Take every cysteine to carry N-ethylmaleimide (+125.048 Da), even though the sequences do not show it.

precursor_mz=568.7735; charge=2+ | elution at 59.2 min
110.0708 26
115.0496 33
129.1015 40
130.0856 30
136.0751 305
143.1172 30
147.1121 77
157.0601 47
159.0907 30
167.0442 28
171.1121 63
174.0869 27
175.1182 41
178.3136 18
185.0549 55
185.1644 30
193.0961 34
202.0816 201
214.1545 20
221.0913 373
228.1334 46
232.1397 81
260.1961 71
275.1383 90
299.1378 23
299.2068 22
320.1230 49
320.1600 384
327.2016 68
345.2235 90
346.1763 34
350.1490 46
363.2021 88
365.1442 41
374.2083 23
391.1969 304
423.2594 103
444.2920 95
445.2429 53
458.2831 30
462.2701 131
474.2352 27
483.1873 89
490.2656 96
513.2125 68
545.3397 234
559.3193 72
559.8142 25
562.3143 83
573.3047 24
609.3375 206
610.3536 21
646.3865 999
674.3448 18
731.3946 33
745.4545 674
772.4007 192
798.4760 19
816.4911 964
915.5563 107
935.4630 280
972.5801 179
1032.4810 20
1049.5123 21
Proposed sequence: SNYYWYLK
How sure: confident, 99%
Alternatives: none in contention
PTMs: none | Mass error: -1.2 ppm | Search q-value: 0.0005 | Neutral mass: 1135.532 Da | Order taken from the database: none
Fragment ions:
  147.1121 y1
  260.1961 y2
  423.2594 y3
  609.3375 y4
  772.4007 y5
  935.4630 y6
  1049.5123 y7
  202.0816 b2
  365.1442 b3
  129.1015 y1-H2O
  130.0856 y1-NH3
  1032.4810 y7-NH3
  185.0549 b2-NH3
  174.0869 a2
  513.2125 int YYW
  136.0751 Imm-Y
  159.0907 Imm-W
Further peaks fit a co-eluting peptide: YGVAVTTVLGR (2+), giving y1 175.1182, b2 221.0913, y2 232.1397, b3 320.1600, y3 345.2235, b4 391.1969, y4 444.2920, b5 490.2656, y5 545.3397, y6 646.3865, y7 745.4545, y8 816.4911, y9 915.5563, y10 972.5801

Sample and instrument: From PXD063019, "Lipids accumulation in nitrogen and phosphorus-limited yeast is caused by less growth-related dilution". The study's record names Yarrowia lipolytica and Rhodotorula toruloides. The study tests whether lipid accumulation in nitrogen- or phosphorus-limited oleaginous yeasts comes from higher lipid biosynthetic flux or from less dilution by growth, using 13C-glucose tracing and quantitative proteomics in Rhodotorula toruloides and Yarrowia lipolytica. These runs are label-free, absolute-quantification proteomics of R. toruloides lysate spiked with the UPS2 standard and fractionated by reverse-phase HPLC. Sample details: strain: IFO0880; material: cells; method: label-free data-dependent acquisition, Orbitrap Fusion Lumos. The proteins were cleaved with trypsin. Fragmentation = HCD.